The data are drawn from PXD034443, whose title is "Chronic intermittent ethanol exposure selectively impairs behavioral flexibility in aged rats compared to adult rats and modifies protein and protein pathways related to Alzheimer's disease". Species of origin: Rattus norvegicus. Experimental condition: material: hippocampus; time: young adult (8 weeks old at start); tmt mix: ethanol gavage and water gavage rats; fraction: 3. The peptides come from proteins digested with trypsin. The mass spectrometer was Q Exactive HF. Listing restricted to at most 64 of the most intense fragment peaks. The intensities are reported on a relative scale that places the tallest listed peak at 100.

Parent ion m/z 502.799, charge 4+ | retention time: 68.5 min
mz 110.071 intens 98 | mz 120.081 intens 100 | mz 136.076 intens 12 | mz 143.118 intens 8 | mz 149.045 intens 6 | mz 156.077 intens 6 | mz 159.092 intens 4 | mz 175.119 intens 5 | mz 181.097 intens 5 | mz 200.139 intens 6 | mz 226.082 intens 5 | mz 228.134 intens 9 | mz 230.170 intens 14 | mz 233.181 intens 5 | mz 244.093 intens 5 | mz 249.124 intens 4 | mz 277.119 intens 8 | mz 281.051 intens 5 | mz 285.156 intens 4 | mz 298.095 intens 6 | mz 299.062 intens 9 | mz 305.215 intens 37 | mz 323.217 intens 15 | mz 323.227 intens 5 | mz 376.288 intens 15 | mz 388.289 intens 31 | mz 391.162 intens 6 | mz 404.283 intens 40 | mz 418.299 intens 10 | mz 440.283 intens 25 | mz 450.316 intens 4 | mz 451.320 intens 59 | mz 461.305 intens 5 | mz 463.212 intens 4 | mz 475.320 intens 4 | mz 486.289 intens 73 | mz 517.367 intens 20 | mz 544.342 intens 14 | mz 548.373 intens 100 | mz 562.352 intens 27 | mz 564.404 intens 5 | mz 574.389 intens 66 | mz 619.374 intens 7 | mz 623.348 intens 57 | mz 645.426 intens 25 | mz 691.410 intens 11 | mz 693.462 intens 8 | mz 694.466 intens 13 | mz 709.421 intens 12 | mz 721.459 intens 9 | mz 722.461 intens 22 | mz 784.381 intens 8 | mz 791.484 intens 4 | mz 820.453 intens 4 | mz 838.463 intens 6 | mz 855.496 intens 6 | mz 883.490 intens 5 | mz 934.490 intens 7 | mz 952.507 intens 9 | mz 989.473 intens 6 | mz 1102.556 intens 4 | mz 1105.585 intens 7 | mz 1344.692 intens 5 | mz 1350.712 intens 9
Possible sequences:
1) EK[TMTpro]FENLGIQPPK[TMTpro] (99%)
Modified residues: a TMTpro tag on K2 and a TMTpro tag on K12 | Monoisotopic mass: 2007.1650 Da | Matched intensity: 39% | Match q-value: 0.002 | Source protein: 26S proteasome regulatory subunit 6A (Psmc3, Q63569) | Measured neutral mass: 2007.167 Da
Interpreted peaks: 451.320 (y1); 548.373 (y2); 645.426 (y3); 323.217 (y3++); 562.352 (b2); 709.421 (b3); 838.463 (b4); 952.507 (b5); 544.342 (b2-H2O); 691.410 (b3-H2O); 820.453 (b4-H2O); 934.490 (b5-H2O); 1105.585 (b7-NH3); 285.156 (internal NLG); 391.162 (internal FEN); 120.081 (imm. F); 305.215 (whole tag)